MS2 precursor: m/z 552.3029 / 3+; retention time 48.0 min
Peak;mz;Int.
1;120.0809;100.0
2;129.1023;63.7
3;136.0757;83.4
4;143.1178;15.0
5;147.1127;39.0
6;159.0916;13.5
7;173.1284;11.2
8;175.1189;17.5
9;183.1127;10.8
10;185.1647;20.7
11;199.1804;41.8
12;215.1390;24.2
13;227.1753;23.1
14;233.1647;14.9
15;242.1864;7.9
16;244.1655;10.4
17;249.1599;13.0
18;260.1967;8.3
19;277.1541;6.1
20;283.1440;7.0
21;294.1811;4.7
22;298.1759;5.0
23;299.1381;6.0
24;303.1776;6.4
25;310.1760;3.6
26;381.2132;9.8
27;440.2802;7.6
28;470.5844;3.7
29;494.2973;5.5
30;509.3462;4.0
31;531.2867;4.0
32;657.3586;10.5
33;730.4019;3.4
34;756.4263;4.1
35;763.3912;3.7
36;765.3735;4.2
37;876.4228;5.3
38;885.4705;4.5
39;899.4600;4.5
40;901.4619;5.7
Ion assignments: y_1 = 147.1127, y_3 = 381.2132, y_4 = 494.2973, y_5 = 657.3586, y_6 = 756.4263, y_7 = 885.4705, b_2 = 242.1864, b_5 = 509.3462, b_8 = 899.4600, y_1-H2O = 129.1023, internal IT = 215.1390, internal YI-CO = 249.1599, internal YI = 277.1541, imm. F = 120.0809, imm. Y = 136.0757
Assignment: KIGPITC(+57.02)EVYIFSK [95%]
Modified residues: carbamidomethylation on C7 | Calculated mass: 1653.8800 Da | Precursor error: +4.1 ppm | Matched intensity: 60% | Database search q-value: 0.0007 | Neutral mass: 1653.887 Da

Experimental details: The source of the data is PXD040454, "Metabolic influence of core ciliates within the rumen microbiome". The specimen is from Capra hircus. Recorded for this sample: material: rumen fluid. Proteins were digested with trypsin. Source instrument: Q Exactive HF.